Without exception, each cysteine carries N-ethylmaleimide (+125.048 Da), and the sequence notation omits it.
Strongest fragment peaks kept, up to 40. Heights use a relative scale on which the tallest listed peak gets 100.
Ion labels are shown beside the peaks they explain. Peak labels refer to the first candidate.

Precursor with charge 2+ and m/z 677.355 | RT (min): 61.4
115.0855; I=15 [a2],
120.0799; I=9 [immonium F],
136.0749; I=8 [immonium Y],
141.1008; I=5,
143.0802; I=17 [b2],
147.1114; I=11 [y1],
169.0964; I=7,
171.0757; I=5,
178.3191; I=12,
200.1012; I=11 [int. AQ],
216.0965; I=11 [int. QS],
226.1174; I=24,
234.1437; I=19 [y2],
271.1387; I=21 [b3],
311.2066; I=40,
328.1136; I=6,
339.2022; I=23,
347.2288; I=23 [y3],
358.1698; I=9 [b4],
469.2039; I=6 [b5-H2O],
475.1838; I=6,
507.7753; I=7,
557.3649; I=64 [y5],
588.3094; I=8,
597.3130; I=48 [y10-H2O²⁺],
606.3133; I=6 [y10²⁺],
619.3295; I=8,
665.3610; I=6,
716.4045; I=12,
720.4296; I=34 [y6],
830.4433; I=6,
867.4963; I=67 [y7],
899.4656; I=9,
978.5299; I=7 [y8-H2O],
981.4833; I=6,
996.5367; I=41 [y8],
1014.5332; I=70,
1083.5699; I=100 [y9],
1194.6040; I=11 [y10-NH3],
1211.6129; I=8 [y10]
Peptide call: AAQSEFYPILSK
How sure: high
Also possible: -
Molecular formula: C63H96N14O19; Monoisotopic mass: 1352.6976 Da; Share of listed intensity explained: 68%; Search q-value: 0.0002; Neutral mass: 1352.695 Da

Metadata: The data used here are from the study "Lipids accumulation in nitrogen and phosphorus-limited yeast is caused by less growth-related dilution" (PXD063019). Organisms in this study: Yarrowia lipolytica and Rhodotorula toruloides. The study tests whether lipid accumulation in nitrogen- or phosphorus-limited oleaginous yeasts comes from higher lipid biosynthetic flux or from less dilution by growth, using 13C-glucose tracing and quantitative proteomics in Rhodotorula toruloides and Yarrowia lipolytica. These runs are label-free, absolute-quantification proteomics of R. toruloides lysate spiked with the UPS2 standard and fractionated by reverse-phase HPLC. Sample details: strain: IFO0880; material: cells; method: label-free data-dependent acquisition, Orbitrap Fusion Lumos. The protein sample was treated with trypsin for digestion. The method of fragmentation was HCD.